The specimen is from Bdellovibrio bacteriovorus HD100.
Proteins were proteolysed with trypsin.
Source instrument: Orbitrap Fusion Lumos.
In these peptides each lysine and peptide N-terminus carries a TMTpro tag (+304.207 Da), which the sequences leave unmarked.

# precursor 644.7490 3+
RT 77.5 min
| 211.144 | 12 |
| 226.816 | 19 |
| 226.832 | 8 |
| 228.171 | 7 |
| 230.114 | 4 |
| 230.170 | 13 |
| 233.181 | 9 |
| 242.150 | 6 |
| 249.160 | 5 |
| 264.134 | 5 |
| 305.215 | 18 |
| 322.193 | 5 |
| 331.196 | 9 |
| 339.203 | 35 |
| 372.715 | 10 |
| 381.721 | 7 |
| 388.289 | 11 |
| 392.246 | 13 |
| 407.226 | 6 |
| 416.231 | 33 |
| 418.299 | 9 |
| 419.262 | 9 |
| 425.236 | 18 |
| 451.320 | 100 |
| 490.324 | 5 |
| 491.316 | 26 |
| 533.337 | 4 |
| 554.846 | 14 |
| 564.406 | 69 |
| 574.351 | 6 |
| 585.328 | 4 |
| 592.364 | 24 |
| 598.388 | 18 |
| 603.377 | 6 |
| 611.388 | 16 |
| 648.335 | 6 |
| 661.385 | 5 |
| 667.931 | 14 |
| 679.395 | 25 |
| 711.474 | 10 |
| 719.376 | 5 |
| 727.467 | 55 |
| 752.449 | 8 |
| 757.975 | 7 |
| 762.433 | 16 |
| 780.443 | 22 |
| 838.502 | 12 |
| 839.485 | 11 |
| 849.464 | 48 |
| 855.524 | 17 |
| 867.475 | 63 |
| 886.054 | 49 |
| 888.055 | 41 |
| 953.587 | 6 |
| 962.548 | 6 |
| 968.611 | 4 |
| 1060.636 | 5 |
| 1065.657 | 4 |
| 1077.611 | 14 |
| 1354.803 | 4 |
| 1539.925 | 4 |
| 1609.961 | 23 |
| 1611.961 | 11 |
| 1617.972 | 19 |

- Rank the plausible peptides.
  1. LKEELLFK (99%)

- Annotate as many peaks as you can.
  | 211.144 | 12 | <?>
| 226.816 | 19 | <?>
| 226.832 | 8 | <?>
| 228.171 | 7 | <?>
| 230.114 | 4 | <?>
| 230.170 | 13 | <?>
| 233.181 | 9 | <?>
| 242.150 | 6 | <?>
| 249.160 | 5 | <?>
| 264.134 | 5 | <?>
| 305.215 | 18 | <intact tag>
| 322.193 | 5 | <?>
| 331.196 | 9 | <?>
| 339.203 | 35 | <?>
| 372.715 | 10 | <?>
| 381.721 | 7 | <?>
| 388.289 | 11 | <?>
| 392.246 | 13 | <?>
| 407.226 | 6 | <?>
| 416.231 | 33 | <?>
| 418.299 | 9 | <b1>
| 419.262 | 9 | <?>
| 425.236 | 18 | <?>
| 451.320 | 100 | <y1>
| 490.324 | 5 | <b3 2+>
| 491.316 | 26 | <?>
| 533.337 | 4 | <?>
| 554.846 | 14 | <b4 2+>
| 564.406 | 69 | <?>
| 574.351 | 6 | <?>
| 585.328 | 4 | <?>
| 592.364 | 24 | <?>
| 598.388 | 18 | <y2>
| 603.377 | 6 | <?>
| 611.388 | 16 | <b5 2+>
| 648.335 | 6 | <?>
| 661.385 | 5 | <?>
| 667.931 | 14 | <b6 2+>
| 679.395 | 25 | <?>
| 711.474 | 10 | <y3>
| 719.376 | 5 | <?>
| 727.467 | 55 | <?>
| 752.449 | 8 | <?>
| 757.975 | 7 | <y7 2+>
| 762.433 | 16 | <?>
| 780.443 | 22 | <?>
| 838.502 | 12 | <?>
| 839.485 | 11 | <?>
| 849.464 | 48 | <?>
| 855.524 | 17 | <?>
| 867.475 | 63 | <?>
| 886.054 | 49 | <?>
| 888.055 | 41 | <?>
| 953.587 | 6 | <?>
| 962.548 | 6 | <?>
| 968.611 | 4 | <?>
| 1060.636 | 5 | <?>
| 1065.657 | 4 | <?>
| 1077.611 | 14 | <?>
| 1354.803 | 4 | <?>
| 1539.925 | 4 | <?>
| 1609.961 | 23 | <?>
| 1611.961 | 11 | <?>
| 1617.972 | 19 | <?>

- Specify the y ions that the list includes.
  y1, y2, y3 and y7.

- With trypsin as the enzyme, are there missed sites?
  Yes: after K2 (1 in all).